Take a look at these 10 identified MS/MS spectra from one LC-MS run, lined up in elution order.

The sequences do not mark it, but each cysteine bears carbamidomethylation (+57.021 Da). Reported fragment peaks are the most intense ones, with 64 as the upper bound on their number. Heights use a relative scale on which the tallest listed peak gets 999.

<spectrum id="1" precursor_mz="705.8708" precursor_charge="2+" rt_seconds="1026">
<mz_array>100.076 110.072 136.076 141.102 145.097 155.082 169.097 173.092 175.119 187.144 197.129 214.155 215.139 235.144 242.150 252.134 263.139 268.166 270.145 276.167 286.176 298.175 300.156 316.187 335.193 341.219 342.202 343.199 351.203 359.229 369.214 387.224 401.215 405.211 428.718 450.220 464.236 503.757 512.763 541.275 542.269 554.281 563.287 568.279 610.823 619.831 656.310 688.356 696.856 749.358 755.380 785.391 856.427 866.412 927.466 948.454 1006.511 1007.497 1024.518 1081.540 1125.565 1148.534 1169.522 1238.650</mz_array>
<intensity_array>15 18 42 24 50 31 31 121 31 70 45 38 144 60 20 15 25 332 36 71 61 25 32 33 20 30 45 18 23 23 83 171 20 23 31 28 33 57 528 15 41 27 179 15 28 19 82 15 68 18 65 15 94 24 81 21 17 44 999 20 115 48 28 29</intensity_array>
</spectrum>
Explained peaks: 175.12 (y1 +R); 276.17 (y2 +T); 405.21 (y3 +E); 542.27 (y4 +H); 656.31 (y5 +N); 755.38 (y6 +V); 856.43 (y7 +T); 428.72 (y7(2+)); 927.47 (y8 +A); 464.24 (y8(2+)); 1024.52 (y9 +P); 512.76 (y9(2+)); 1125.57 (y10 +T); 563.29 (y10(2+)); 1238.65 (y11 +L); 619.83 (y11(2+)); 173.09 (b2 +AT); 286.18 (b3 +L); 387.22 (b4 +T); 1007.50 (y9-NH3); 554.28 (y10-H2O(2+)); 610.82 (y11-H2O(2+)); 155.08 (b2-H2O); 268.17 (b3-H2O); 369.21 (b4-H2O); 145.10 (a2); 359.23 (a4); 141.10 (int PA-CO); 169.10 (int PA); 187.14 (int TL-CO); 197.13 (int TL-H2O); 215.14 (int TL); 252.13 (int TPA-H2O); 270.15 (int TPA); 298.18 (int TLT-H2O); 316.19 (int TLT); 110.07 (immonium H)
Possible identities: {"ATLTPATVNHETR": "99%"}

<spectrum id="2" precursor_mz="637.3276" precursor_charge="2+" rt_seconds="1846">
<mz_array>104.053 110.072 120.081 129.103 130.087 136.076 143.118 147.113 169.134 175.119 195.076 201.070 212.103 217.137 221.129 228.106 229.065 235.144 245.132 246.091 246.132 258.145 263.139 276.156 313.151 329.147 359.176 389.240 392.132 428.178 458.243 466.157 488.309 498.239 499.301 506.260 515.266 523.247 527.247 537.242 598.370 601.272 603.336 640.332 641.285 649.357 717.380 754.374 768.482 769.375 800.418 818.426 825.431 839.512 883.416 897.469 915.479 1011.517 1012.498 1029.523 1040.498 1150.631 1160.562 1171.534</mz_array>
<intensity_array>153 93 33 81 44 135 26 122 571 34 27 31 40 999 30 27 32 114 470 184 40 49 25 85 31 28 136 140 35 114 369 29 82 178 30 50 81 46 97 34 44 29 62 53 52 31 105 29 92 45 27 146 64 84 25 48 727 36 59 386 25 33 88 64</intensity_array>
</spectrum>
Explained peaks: 147.11 (y1 +K); 276.16 (y2 +E); 389.24 (y3 +L); 488.31 (y4 +V); 603.34 (y5 +D); 717.38 (y6 +N); 818.43 (y7 +T); 915.48 (y8 +P); 458.24 (y8(2+)); 1029.52 (y9 +N); 515.27 (y9(2+)); 1160.56 (y10 +M); 245.13 (b2 +IM); 359.18 (b3 +N); 129.10 (y1-H2O); 130.09 (y1-NH3); 258.15 (y2-H2O); 800.42 (y7-H2O); 897.47 (y8-H2O); 1011.52 (y9-H2O); 1012.50 (y9-NH3); 506.26 (y9-H2O(2+)); 217.14 (a2); 212.10 (int NP); 246.09 (int MN); 313.15 (int NPT); 329.15 (int NDV); 428.18 (int PTND); 527.25 (int PTNDV); 640.33 (int PTNDVL); 104.05 (immonium M); 246.13 (b2 iso1)
Possible identities: {"IMNPTNDVLEK": "99%"}

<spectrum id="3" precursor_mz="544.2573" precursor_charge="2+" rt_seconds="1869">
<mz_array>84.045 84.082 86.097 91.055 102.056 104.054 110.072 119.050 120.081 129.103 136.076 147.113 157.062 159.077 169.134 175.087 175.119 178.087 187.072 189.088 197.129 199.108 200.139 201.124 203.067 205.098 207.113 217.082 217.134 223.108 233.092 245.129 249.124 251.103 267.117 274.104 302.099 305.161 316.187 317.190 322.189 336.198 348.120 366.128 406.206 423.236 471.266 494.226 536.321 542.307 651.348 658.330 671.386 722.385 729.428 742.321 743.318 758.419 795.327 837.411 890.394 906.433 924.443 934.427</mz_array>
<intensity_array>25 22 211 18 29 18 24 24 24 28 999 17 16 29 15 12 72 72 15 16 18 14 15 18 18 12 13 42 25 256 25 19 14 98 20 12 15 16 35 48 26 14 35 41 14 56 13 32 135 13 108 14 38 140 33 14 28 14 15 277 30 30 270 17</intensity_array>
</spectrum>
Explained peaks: 175.12 (y1 +R); 322.19 (y2 +F); 423.24 (y3 +T); 536.32 (y4 +L); 651.35 (y5 +D); 722.39 (y6 +A); 837.41 (y7 +D); 924.44 (y8 +S); 251.10 (b2 +YS); 366.13 (b3 +D); 305.16 (y2-NH3); 406.21 (y3-NH3); 906.43 (y8-H2O); 233.09 (b2-H2O); 348.12 (b3-H2O); 223.11 (a2); 159.08 (int DA-CO); 187.07 (int DA); 203.07 (int SD); 249.12 (int TF); 274.10 (int SDA); 302.10 (int DAD); 86.10 (immonium L/I); 120.08 (immonium F); 136.08 (immonium Y)
Possible identities: {"YSDADLTFR": "99%"}

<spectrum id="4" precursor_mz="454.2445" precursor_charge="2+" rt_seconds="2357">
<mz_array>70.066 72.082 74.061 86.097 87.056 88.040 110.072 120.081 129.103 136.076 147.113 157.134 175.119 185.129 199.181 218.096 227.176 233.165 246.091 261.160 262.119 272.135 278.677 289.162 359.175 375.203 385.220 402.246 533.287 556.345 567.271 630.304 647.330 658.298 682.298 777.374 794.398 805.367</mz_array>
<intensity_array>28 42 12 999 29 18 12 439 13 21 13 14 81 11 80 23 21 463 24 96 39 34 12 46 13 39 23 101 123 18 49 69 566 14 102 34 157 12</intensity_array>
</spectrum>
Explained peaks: 175.12 (y1 +R); 289.16 (y2 +N); 402.25 (y3 +L); 533.29 (y4 +M); 647.33 (y5 +N); 794.40 (y6 +F); 261.16 (b2 +LF); 375.20 (b3 +N); 272.14 (y2-NH3); 385.22 (y3-NH3); 630.30 (y5-NH3); 777.37 (y6-NH3); 233.17 (a2); 218.10 (int NM-CO); 246.09 (int NM); 262.12 (int FN); 359.18 (int NML); 86.10 (immonium L/I); 87.06 (immonium N); 120.08 (immonium F)
Possible identities: {"LFNMLNR": "99%"}

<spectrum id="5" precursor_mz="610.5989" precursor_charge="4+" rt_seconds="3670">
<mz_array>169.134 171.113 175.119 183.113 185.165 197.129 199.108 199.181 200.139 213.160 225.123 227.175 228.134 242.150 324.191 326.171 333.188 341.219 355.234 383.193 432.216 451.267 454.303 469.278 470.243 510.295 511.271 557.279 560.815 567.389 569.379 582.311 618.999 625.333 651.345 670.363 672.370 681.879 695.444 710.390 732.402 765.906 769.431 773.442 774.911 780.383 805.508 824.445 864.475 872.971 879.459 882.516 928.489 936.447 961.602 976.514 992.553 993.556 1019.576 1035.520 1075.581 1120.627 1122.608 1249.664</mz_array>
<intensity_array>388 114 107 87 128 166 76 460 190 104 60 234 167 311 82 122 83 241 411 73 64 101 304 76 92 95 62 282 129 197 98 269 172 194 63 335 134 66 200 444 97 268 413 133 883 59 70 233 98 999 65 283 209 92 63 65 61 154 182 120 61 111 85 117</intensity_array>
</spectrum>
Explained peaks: 175.12 (y1 +R); 333.19 (y3 +SA); 470.24 (y4 +H); 557.28 (y5 +S); 670.36 (y6 +I); 769.43 (y7 +V); 882.52 (y8 +L); 1019.58 (y9 +H); 510.30 (y9(2+)); 1120.63 (y10 +T); 560.82 (y10(2+)); 1249.66 (y11 +E); 625.33 (y11(2+)); 681.88 (y12(2+) +I); 710.39 (y13(2+) +G); 774.91 (y14(2+) +E); 824.45 (y15(2+) +V); 872.97 (y16(2+) +P); 582.31 (y16(3+)); 227.18 (b2 +LL); 355.23 (b3 +Q); 454.30 (b4 +V); 567.39 (b5 +L); 695.44 (b6 +Q); 765.91 (y14-H2O(2+)); 928.49 (y17-NH3(2+)); 199.18 (a2); 169.13 (int PV-CO); 171.11 (int GI); 185.17 (int VL-CO); 197.13 (int PV); 200.14 (int QV-CO); 213.16 (int VL); 228.13 (int QV); 242.15 (int LQ); 326.17 (int PVE); 341.22 (int LQV); 383.19 (int PVEG); 451.27 (int THLV); 469.28 (int QVLQ)
Possible identities: {"LLQVLQPVEGIETHLVISHSAR": "99%"}

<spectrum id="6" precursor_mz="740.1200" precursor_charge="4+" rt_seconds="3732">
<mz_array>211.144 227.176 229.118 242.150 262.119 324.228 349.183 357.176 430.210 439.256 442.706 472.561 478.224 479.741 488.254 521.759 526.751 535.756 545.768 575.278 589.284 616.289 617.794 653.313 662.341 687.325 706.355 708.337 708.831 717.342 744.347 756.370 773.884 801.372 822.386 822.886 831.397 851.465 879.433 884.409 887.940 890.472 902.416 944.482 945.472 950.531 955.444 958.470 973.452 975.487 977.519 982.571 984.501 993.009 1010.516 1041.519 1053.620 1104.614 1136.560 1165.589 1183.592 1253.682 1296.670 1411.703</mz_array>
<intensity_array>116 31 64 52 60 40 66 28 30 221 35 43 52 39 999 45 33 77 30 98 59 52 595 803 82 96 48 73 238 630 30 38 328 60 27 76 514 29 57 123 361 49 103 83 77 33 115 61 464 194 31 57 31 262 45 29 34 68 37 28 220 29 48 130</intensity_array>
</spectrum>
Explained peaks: 349.18 (y3 +SSR); 478.22 (y4 +E); 575.28 (y5 +P); 488.25 (y8(2+) +PFR); 545.77 (y9(2+) +D); 589.28 (y10(2+) +S); 617.79 (y11(2+) +G); 653.31 (y12(2+) +A); 717.34 (y13(2+) +Q); 773.88 (y14(2+) +L); 831.40 (y15(2+) +D); 887.94 (y16(2+) +L); 944.48 (y17(2+) +I); 993.01 (y18(2+) +P); 662.34 (y18(3+)); 430.21 (b3 +KDW); 616.29 (b4 +W); 687.33 (b5 +A); 744.35 (b6 +G); 801.37 (b7 +G); 902.42 (b8 +T); 973.45 (b9 +A); 535.76 (b10(2+) +P); 1183.59 (b11 +I); 1296.67 (b12 +L); 1411.70 (b13 +D); 706.36 (b13(2+)); 958.47 (y8-NH3); 479.74 (y8-NH3(2+)); 708.34 (y13-H2O(2+)); 708.83 (y13-NH3(2+)); 822.39 (y15-H2O(2+)); 822.89 (y15-NH3(2+)); 879.43 (y16-NH3(2+)); 984.50 (y18-NH3(2+)); 884.41 (b8-H2O); 442.71 (b8-H2O(2+)); 955.44 (b9-H2O); 526.75 (b10-H2O(2+)); 1165.59 (b11-H2O); 211.14 (int PI); 227.18 (int IL); 229.12 (int LD); 242.15 (int LQ); 324.23 (int PIL); 357.18 (int DLQ); 439.26 (int PILD)
Possible identities: {"KDWWAGGTAPILDLQAGSDPFRPESSR": "99%"}

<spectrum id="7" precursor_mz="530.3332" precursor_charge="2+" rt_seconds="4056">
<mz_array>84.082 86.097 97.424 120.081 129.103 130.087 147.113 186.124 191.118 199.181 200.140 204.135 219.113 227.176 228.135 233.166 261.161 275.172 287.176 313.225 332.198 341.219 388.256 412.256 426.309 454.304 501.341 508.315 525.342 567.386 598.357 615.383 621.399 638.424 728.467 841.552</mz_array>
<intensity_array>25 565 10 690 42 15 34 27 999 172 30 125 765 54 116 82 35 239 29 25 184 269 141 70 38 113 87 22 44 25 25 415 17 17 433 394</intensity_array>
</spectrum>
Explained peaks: 147.11 (y1 +K); 204.14 (y2 +G); 275.17 (y3 +A); 388.26 (y4 +L); 501.34 (y5 +L); 615.38 (y6 +N); 728.47 (y7 +I); 841.55 (y8 +L); 219.11 (b2 +AF); 332.20 (b3 +L); 129.10 (y1-H2O); 130.09 (y1-NH3); 186.12 (y2-H2O); 598.36 (y6-NH3); 191.12 (a2); 199.18 (int LI-CO); 200.14 (int IN-CO); 227.18 (int LI); 228.14 (int IN); 233.17 (int FL-CO); 261.16 (int FL); 341.22 (int LIN); 412.26 (int NLLA); 454.30 (int LINL); 84.08 (immonium K-NH3); 86.10 (immonium L/I); 120.08 (immonium F)
Possible identities: {"AFLINLLAGK": "99%"}

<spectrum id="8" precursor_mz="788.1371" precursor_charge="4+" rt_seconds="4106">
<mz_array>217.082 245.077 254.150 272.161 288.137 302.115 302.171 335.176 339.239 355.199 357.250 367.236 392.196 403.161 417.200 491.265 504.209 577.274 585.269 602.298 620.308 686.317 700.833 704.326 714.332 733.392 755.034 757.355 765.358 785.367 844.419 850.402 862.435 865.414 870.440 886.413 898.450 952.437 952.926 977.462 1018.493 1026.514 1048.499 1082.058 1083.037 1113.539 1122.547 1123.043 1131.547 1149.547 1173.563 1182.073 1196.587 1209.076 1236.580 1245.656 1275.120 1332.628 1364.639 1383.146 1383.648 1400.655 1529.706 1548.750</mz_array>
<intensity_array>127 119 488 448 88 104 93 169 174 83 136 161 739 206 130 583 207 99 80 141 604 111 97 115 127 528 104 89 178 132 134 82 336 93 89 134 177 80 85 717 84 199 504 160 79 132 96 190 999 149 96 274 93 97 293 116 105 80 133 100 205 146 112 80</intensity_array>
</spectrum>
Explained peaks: 335.18 (y3 +MGK); 392.20 (y4 +G); 491.27 (y5 +V); 620.31 (y6 +E); 733.39 (y7 +L); 862.44 (y8 +E); 977.46 (y9 +D); 1048.50 (y10 +A); 1149.55 (y11 +T); 1236.58 (y12 +S); 1364.64 (y13 +Q); 1548.75 (y15 +AI); 1018.49 (y19(2+)); 1131.55 (y21(2+) +PE); 1182.07 (y22(2+) +T); 1275.12 (y23(2+) +W); 850.40 (y23(3+)); 1332.63 (y24(2+) +D); 1383.15 (y25(2+) +T); 272.16 (b3 +LAS); 1209.08 (b22(2+)); 602.30 (y6-H2O); 844.42 (y8-H2O); 1122.55 (y21-H2O(2+)); 1173.56 (y22-NH3(2+)); 254.15 (b3-H2O); 367.24 (b4-H2O); 870.44 (b8-H2O); 217.08 (int TD); 245.08 (int DE); 288.14 (int WT); 302.12 (int DW); 302.17 (int SIT); 403.16 (int TDW); 417.20 (int SITD); 504.21 (int TDWT); 577.27 (int PENVH); 714.33 (int PENVHH); 1123.04 (y21-H2O(2+) iso1); 1383.65 (y25(2+) iso1)
Possible identities: {"LASITDWTPENVHHAIQSTADELEVGMGK": "99%"}

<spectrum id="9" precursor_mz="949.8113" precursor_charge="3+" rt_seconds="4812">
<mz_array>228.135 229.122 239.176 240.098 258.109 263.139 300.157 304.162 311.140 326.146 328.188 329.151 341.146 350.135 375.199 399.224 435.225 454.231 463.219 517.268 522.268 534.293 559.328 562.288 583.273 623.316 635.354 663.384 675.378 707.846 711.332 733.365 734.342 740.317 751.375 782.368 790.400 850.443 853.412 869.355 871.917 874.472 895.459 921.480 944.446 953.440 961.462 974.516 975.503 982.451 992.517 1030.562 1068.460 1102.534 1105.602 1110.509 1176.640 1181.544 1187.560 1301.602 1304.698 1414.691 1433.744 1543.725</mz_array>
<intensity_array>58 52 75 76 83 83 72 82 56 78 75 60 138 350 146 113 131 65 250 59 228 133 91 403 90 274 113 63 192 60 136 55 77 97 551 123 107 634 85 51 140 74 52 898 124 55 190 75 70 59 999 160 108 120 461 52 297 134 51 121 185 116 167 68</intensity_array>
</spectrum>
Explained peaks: 304.16 (y2 +ER); 375.20 (y3 +A); 522.27 (y4 +F); 623.32 (y5 +T); 751.38 (y6 +Q); 850.44 (y7 +V); 921.48 (y8 +A); 992.52 (y9 +A); 1105.60 (y10 +L); 1176.64 (y11 +A); 1304.70 (y12 +Q); 1433.74 (y13 +E); 895.46 (y16(2+) +ENI); 350.14 (b3 +YAD); 463.22 (b4 +L); 562.29 (b5 +V); 675.38 (b6 +I); 790.40 (b7 +D); 961.46 (b9 +GN); 1187.56 (b11 +PE); 1301.60 (b12 +N); 1414.69 (b13 +I); 1543.73 (b14 +E); 733.37 (y6-H2O); 734.34 (y6-NH3); 944.45 (b9-NH3); 435.23 (a4); 534.29 (a5); 228.14 (int NI); 229.12 (int DL); 240.10 (int EQ-H2O); 258.11 (int EQ); 300.16 (int ADL); 311.14 (int EQA-H2O); 328.19 (int DLV); 329.15 (int EQA); 341.15 (int NPE); 399.22 (int ADLV); 454.23 (int PENI); 583.27 (int PENIE); 711.33 (int PENIEQ)
Possible identities: {"YADLVIDGNPENIEQALAAVQTFAER": "99%"}

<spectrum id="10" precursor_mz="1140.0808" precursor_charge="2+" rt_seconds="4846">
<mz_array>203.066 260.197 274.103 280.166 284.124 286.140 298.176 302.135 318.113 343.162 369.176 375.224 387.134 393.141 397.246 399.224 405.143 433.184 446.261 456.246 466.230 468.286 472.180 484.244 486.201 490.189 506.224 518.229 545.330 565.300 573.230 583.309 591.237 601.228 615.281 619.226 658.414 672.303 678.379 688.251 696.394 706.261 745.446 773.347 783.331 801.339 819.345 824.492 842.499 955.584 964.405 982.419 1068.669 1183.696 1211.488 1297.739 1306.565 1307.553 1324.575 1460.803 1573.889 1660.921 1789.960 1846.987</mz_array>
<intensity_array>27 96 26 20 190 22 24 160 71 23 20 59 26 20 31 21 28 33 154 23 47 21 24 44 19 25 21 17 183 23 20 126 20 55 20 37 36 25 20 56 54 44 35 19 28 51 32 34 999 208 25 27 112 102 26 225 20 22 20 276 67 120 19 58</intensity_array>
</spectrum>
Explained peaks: 260.20 (y2 +LK); 375.22 (y3 +D); 446.26 (y4 +A); 545.33 (y5 +V); 658.41 (y6 +I); 745.45 (y7 +S); 842.50 (y8 +P); 955.58 (y9 +L); 1068.67 (y10 +L); 1183.70 (y11 +D); 1297.74 (y12 +N); 1460.80 (y13 +Y); 1573.89 (y14 +L); 1660.92 (y15 +S); 1789.96 (y16 +E); 1846.99 (y17 +G); 203.07 (b2 +DS); 302.14 (b3 +V); 982.42 (b9); 1211.49 (b11 +ND); 1324.58 (b12 +L); 824.49 (y8-H2O); 284.12 (b3-H2O); 601.23 (b6-H2O); 801.34 (b8-H2O); 964.41 (b9-H2O); 1306.57 (b12-H2O); 1307.55 (b12-NH3); 274.10 (int GES); 280.17 (int LPS-H2O); 286.14 (int VAD); 298.18 (int LPS); 318.11 (int MGE); 343.16 (int NDL); 393.14 (int YND); 397.25 (int PSIV); 399.22 (int IVAD); 405.14 (int MGES); 456.25 (int NDLL); 468.29 (int PSIVA); 506.22 (int LYND); 583.31 (int PSIVAD)
Possible identities: {"DSVMGESLYNDLLPSIVADLK": "99%"}

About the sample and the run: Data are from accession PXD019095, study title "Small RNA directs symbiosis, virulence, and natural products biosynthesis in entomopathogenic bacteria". The sample was sourced from Photorhabdus laumondii. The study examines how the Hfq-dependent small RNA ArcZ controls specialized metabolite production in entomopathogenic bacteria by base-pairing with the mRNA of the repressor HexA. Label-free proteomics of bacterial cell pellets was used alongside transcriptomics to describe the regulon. Cleaved with trypsin. Note that the instrument was Q Exactive.